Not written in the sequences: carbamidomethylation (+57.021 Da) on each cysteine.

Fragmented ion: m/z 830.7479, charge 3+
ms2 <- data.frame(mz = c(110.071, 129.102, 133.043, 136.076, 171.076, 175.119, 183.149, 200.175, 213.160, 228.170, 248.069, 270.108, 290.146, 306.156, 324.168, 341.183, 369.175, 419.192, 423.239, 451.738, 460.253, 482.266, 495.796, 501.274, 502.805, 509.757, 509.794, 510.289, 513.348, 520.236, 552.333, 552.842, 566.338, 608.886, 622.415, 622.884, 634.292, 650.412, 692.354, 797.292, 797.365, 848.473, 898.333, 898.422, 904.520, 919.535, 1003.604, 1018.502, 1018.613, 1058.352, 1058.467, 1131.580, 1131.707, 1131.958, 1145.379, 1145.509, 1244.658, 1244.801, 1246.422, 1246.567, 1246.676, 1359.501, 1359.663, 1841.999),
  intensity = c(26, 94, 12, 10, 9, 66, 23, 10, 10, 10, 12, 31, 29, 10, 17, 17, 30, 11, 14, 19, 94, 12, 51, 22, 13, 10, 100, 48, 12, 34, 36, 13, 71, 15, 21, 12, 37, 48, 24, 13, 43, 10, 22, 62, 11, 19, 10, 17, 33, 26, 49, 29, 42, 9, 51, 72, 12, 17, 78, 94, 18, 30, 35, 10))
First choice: KVVSVHPGDVLITSCTYNTEDR, 90%
Modifications: only the fixed ones
Calculated mass: 2489.2220 Da
Matched intensity: 34%
Backbone bonds with an ion: 10 of 21
From protein: Dopamine beta-hydroxylase (DBH, P09172)
Observed mass: 2489.222 Da
Order not fixed by the main ion series: K1-V2, V3-V5, H6-D9, T13-N18
Peak identities: 175.119 is y1+ | 290.146 is y2+ | 419.192 is y3+ | 520.236 is y4+ | 228.170 is b2+ | 513.348 is b5+ | 460.253 is b9++ | 509.794 is b10++ | 566.338 is b11++ | 622.884 is b12++ | 451.738 is b9-NH3++ | 501.274 is b10-NH3++ | 200.175 is a2+ | 270.108 is int(PGD) | 306.156 is int(SVH-H2O) | 324.168 is int(SVH) | 369.175 is int(PGDV) | 423.239 is int(VSVH) | 482.266 is int(PGDVL) | 110.071 is immonium H | 133.043 is immonium C(cam) | 136.076 is immonium Y

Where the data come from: The specimen is from Homo sapiens. The sample: clinical group: histologically normal; time: adult; material: adrenal gland; extract: SDS-PAGE gel protein fractionation; method: gel fractionation, LTQ Orbitrap Elite; fraction: 10. The peptides come from proteins digested with trypsin. The technique used to fragment the peptides was HCD.